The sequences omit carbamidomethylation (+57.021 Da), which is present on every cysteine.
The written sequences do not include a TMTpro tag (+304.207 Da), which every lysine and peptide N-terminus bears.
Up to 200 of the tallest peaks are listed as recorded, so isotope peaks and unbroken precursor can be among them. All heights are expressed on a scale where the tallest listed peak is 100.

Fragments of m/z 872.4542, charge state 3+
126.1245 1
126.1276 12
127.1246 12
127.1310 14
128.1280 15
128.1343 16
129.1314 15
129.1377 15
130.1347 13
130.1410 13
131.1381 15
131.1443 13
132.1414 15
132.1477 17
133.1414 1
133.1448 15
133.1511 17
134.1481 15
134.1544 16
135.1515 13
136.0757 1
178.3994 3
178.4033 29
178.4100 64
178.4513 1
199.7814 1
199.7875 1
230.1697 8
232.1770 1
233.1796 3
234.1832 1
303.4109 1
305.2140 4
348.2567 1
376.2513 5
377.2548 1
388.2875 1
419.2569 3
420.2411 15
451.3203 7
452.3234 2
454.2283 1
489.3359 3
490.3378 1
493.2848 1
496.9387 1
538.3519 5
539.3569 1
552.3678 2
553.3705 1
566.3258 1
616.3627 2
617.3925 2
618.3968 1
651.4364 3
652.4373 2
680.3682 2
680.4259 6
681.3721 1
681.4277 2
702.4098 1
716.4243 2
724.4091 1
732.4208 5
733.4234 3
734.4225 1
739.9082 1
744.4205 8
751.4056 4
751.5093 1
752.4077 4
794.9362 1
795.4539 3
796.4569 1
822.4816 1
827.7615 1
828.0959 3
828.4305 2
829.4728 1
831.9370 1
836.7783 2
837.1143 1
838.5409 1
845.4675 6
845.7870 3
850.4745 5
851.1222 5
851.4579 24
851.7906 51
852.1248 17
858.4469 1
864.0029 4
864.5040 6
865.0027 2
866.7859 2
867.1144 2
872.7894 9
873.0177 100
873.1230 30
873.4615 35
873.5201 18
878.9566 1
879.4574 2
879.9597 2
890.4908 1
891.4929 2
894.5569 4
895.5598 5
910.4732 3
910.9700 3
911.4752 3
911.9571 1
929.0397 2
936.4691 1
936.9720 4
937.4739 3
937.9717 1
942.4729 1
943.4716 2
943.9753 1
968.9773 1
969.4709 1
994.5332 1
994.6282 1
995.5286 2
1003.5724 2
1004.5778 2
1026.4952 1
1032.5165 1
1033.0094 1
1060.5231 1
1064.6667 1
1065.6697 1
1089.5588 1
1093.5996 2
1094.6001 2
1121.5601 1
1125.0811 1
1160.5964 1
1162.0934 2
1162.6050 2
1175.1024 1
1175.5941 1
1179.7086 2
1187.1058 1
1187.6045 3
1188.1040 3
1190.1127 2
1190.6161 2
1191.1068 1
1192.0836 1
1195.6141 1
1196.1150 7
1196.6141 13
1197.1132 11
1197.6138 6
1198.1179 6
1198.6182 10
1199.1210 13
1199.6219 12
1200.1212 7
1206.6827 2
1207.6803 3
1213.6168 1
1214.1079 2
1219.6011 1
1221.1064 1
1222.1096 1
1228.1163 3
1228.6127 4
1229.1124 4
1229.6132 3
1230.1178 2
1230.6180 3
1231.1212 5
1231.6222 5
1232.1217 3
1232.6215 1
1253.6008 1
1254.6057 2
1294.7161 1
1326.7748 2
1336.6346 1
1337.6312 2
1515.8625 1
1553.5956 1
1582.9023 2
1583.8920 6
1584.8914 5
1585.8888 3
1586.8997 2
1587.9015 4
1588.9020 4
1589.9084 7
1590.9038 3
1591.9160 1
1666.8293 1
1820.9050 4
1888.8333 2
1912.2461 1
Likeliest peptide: AIQDGTIVLM(+15.99)GTYDDGATK with a sodium ion in place of a proton (+21.982 Da); the site is not settled
Estimated probability: 0.40
Runners-up: none of these [0.60]
Assignments:
reporter 126.12
reporter 126.13
reporter 127.12
reporter 127.13
reporter 128.13
reporter 128.13
reporter 129.13
reporter 129.14
reporter 130.13
reporter 130.14
reporter 131.14
reporter 131.14
reporter 132.14
reporter 132.15
reporter 133.14
reporter 133.14
reporter 133.15
reporter 134.15
reporter 134.15
reporter 135.15
immonium Y 136.08
intact tag 305.21
a1 348.26
b1 376.25
b1+i 377.25
y1 451.32
y1+i 452.32
b2 489.34
b2+i 490.34
y2 552.37
y2+i 553.37
b3 617.39
b3+i 618.40
y4 680.43
y4+i 681.43
b4 732.42
b4+i 733.42
b4+2i 734.42
y5 795.45
y5+i 796.46
precursor-CH4SO³⁺ 851.12
precursor-NH3³⁺ 866.79
precursor-NH3³⁺+i 867.11
b6 890.49
y15-CH4SO²⁺ 910.47
y15-CH4SO²⁺+i 910.97
y15-CH4SO²⁺+2i 911.48
y15²⁺ 942.47
b7 1003.57
b7+i 1004.58
y9 1253.60
y9+i 1254.61
y10-CH4SO 1336.63
b14 1820.91

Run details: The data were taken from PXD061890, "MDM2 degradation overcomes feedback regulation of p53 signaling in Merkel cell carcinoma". Derived from Homo sapiens. The digesting enzyme was trypsin. The instrument was Orbitrap Fusion Lumos, and the fragmentation method was HCD.